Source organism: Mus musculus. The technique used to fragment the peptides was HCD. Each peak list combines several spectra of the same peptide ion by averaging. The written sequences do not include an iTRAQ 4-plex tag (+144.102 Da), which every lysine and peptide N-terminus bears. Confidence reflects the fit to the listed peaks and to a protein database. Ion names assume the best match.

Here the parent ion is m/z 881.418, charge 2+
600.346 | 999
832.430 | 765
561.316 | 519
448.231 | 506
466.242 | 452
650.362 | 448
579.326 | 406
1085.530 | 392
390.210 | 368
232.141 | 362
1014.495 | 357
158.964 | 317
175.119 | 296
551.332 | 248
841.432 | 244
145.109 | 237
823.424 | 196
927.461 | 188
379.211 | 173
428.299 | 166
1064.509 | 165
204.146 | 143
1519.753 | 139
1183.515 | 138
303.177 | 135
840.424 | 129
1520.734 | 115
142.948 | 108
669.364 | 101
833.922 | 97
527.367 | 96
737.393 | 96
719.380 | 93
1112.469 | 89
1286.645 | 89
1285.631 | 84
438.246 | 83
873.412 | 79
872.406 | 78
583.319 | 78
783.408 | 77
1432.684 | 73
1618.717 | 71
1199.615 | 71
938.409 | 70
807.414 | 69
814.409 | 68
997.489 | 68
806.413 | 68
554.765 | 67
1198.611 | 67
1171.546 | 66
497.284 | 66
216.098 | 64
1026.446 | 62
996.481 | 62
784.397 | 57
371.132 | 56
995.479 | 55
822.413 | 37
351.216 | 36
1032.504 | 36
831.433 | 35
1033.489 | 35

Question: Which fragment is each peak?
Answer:
intact tag: 145.109
y1: 175.119
a1: 204.146
internal SQ: 216.098
b1: 232.141
y2: 303.177
a2: 351.216
b2: 379.211
y3: 390.210
a3: 438.246
b3-H2O: 448.231
b3: 466.242
a4: 551.332
b4-H2O: 561.316
b4: 579.326
y5-NH3: 583.319
y5: 600.346
b5: 650.362
y6-H3PO4: 669.364
b6-H2O: 719.380
b6: 737.393
y7-H3PO4: 783.408
b7-H2O: 806.413
b7-H2O 13C: 807.414
precursor-H3PO4^2+: 832.430
y8-H3PO4: 840.424
precursor-H2O^2+: 872.406
y9-H3PO4: 927.461
y8: 938.409
y10-H3PO4: 1014.495
b10-H3PO4: 1064.509
y11-H3PO4: 1085.530
y10: 1112.469
y11: 1183.515
y12-H3PO4: 1198.611
y12-H3PO4 13C: 1199.615

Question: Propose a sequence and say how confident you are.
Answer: SFSLASSGNS[Phospho]PISQR, probability 99%

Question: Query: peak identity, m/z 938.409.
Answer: It is y8 at m/z 938.409: the last 8 residues (GNSPISQR), charge 1+.

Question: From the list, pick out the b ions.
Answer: b1, b2, b3, b4, b5 and b6.